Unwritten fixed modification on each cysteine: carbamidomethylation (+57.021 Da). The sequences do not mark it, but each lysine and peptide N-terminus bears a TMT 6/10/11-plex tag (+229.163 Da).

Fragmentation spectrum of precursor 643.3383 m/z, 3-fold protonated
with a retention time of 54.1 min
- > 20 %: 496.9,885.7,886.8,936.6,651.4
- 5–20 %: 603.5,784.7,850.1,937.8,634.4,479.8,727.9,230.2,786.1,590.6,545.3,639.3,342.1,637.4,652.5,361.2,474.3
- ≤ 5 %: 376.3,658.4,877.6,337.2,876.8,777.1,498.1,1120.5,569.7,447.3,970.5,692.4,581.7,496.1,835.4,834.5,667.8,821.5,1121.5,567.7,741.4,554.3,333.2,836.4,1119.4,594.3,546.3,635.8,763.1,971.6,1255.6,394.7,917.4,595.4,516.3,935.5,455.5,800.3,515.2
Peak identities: 376.3 y1; 447.3 y2; 651.4 y4; 935.5 y6; 496.9 y7^2; 692.4 y10^2; 727.9 y11^2; 784.7 y12^2; 361.2 b1; 474.3 b2; 545.3 b3; 658.4 b4; 821.5 b5; 936.6 b6; 639.3 b9^2; 667.8 b10^2; 777.1 b12^2; 634.4 y4-17; 637.4 precursor-18^3; 546.3 b3 M+1; 652.5 y4 M+1
Candidates, best first: {"MLAIYDGFDGFAK + a sodium ion in place of a proton (+21.982 Da) (site open)": "high, 90%"}
Protein match: ATP-dependent 6-phosphofructokinase, platelet type (PFKP, Q01813)
Residues: 443-455
Protein's organism: Homo sapiens

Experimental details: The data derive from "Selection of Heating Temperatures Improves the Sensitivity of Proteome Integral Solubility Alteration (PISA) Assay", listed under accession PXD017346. Taxon: Homo sapiens. Sample conditions: material: cell line lysate. Proteolysis: trypsin. Acquisition: CID on Orbitrap Fusion. Fragment tolerance: 0.5 m/z.